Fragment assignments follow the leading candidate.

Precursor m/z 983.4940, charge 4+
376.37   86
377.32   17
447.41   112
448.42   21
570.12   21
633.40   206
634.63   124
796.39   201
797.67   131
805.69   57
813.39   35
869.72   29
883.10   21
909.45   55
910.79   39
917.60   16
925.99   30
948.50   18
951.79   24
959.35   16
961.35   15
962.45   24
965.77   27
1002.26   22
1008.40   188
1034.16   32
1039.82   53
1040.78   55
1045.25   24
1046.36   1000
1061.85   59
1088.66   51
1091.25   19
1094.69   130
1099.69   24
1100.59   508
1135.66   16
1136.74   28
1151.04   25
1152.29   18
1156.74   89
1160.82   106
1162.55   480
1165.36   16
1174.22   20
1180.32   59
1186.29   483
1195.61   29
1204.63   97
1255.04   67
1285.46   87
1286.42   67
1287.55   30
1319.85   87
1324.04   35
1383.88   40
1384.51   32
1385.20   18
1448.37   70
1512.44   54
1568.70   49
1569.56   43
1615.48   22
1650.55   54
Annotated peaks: y1 (376.37), y2 (447.41), y3 (633.40), y4 (796.39), y14++ (962.45), y22+++ (925.99), b6 (813.39), b9 (1156.74), b10 (1285.46), b18++ (1061.85), b20++ (1160.82), b24++ (1383.88), y1 13C (377.32), y2 13C (448.42), b10 13C (1286.42)
Sequence: [TMT6plex]-VPNSSVNQTEPQVSSSHNPTSTEEQQLYWAK[TMT6plex] 99%
Modified residues: a TMT 6/10/11-plex tag on the N-terminus and a TMT 6/10/11-plex tag on K31
Molecular formula: C164[13C]8H266N44[15N]2O59
Bonds covered: 11 of 30
Source protein: Dual E2 ubiquitin-conjugating enzyme/E3 ubiquitin-protein ligase BIRC6 (BIRC6, Q9NR09)
Protein positions: 4261-4291
Order not fixed by the main ion series: V1-V6, N7-T9, P11-H17, P19-T20, S21-E24, Q25-L27

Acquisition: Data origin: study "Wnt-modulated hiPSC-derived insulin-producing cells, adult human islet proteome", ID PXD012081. Species of origin: Homo sapiens. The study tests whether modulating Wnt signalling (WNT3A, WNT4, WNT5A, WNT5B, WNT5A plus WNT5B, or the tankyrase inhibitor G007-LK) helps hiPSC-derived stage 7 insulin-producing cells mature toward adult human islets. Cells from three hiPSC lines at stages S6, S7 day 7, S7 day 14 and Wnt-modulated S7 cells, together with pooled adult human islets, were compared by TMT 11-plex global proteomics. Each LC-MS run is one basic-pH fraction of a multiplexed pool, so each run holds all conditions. Recorded for this sample: run type: fraction series; material: hiPSC-derived pancreatic endocrine cells and adult pancreatic islets (mixed in TMT pool); extract: basic pH reversed-phase peptide fraction. Digested with trypsin. These are CID spectra acquired on Orbitrap Fusion. Fragment tolerance: 0.5 m/z.